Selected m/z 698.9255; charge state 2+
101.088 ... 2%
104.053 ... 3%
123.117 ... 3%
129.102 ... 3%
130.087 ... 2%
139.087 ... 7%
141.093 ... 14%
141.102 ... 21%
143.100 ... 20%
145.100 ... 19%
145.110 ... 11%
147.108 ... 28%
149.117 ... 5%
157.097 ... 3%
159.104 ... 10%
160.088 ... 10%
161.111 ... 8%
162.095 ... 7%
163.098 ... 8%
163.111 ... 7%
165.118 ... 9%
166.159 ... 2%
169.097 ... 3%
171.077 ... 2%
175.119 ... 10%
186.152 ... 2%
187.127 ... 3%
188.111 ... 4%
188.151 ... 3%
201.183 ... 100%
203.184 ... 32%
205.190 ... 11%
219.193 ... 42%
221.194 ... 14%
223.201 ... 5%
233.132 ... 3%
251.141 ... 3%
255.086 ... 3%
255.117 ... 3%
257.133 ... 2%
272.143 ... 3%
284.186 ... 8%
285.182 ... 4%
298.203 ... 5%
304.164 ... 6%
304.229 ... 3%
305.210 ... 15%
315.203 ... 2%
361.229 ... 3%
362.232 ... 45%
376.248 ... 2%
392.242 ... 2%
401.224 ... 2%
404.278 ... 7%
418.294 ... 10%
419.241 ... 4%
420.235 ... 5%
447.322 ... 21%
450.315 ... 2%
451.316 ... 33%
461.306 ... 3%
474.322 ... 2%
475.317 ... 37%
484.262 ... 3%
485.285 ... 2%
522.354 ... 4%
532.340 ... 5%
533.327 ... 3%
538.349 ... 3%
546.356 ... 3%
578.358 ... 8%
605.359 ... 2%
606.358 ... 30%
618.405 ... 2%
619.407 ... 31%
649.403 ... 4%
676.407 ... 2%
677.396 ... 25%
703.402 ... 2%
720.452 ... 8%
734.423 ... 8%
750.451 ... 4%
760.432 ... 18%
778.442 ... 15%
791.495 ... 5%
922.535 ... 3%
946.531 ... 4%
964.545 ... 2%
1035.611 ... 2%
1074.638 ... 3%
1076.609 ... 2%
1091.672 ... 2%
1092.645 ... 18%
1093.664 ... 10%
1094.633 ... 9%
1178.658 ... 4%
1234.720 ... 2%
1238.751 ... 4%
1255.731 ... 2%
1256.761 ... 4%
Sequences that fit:
- [iTRAQ8plex]-GLMATPAK[iTRAQ8plex]	confident, 99%
Mass error: -0.3 ppm; Matched intensity: 34%; Cleavages seen: 7 of 7; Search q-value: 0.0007; Order taken from the database: none
Explained peaks:
- imm. M, 104.053
- cleaved tag, 305.210
- b1+, 362.232
- a2+, 447.322
- y1+, 451.316
- b2+, 475.317
- y2+, 522.354
- a3+, 578.358
- b3+, 606.358
- y3+, 619.407
- a4+, 649.403
- b4+, 677.396
- y4+, 720.452
- a5+, 750.451
- b5-H2O+, 760.432
- b5+, 778.442
- y5+, 791.495
- y6+, 922.535
- b7+, 946.531
- y7+, 1035.611

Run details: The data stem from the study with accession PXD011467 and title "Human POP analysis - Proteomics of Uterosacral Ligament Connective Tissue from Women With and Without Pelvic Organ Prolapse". Organism: Homo sapiens. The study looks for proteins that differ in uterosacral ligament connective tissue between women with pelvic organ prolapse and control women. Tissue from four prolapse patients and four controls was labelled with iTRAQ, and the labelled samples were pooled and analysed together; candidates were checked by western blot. Experimental condition: material: uterosacral ligament connective tissue. Protease used: trypsin. Instrument = Q Exactive.